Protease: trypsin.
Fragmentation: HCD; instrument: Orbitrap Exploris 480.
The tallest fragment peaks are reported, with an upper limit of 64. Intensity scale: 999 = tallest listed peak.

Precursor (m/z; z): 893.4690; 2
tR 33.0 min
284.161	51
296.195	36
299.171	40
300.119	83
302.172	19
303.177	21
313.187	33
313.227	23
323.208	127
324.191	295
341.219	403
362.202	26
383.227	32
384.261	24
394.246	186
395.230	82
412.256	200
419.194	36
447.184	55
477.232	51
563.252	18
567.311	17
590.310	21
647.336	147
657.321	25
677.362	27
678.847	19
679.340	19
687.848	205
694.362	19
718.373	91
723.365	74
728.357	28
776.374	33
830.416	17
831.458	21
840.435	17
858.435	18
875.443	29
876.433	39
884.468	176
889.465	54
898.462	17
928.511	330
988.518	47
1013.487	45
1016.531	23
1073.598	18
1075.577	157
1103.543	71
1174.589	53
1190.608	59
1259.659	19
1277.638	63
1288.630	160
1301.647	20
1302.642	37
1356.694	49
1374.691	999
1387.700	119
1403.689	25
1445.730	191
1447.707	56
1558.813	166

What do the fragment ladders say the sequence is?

Taking the precursor at m/z 893.4690 with its charge of 2+, we get a neutral mass of 1784.923 Da.

y series from the C-terminal end, starting value H2O + H+ (19.018):
y? 362.202: +343.184 = a gap of unknown composition
y? 477.232: +115.030 = D
y? 590.310: +113.078 = L/I
y? 647.336: +57.026 = G
y? 718.373: +71.037 = A
y? 831.458: +113.085 = L/I
y? 928.511: +97.053 = P
y? 1075.577: +147.066 = F
y? 1190.608: +115.031 = D
y? 1277.638: +87.030 = S
y? 1374.691: +97.053 = P
y? 1445.730: +71.039 = A
y? 1558.813: +113.083 = L/I
Final y -> MH+: 227.12 = tentatively L/I + N, or Q + V, order unknown

With a proton (1.007) as the starting point, the b ladder from the N-terminus reads:
b? 341.219: +340.212 = a gap of unknown composition
b? 412.256: +71.037 = A
b? 858.435: +446.179 = a gap of unknown composition

Together the steps give <gap 227.12>LAPSDFPLAGLD<gap 343.184>, with each open stretch written as its mass. Mass does not tell L from I, so L stands for either.

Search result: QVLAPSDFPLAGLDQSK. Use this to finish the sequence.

227.12 Da is QV, whose residues add up to 227.127.
343.184 Da is QSK, whose residues add up to 343.186.
Total: 1784.931 Da calculated, 1784.923 Da from the precursor.

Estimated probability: 0.99
Fragment annotation: y3 (362.202), y4 (477.232), y5 (590.310), y6 (647.336), y7 (718.373), y8 (831.458), y9 (928.511), y10 (1075.577), y11 (1190.608), y12 (1277.638), y13 (1374.691), y13 2+ (687.848), y14 (1445.730), y14 2+ (723.365), y15 (1558.813), b3 (341.219), b4 (412.256), b8 (858.435), y13-H2O 2+ (678.847), y13-NH3 2+ (679.340), b3-H2O (323.208), b3-NH3 (324.191), b4-H2O (394.246), b4-NH3 (395.230), a3 (313.227), a4 (384.261), precursor-H2O 2+ (884.468), internal PSD (300.119), internal PSDF (447.184), internal PLAGLD (567.311), internal PSDFPL (657.321)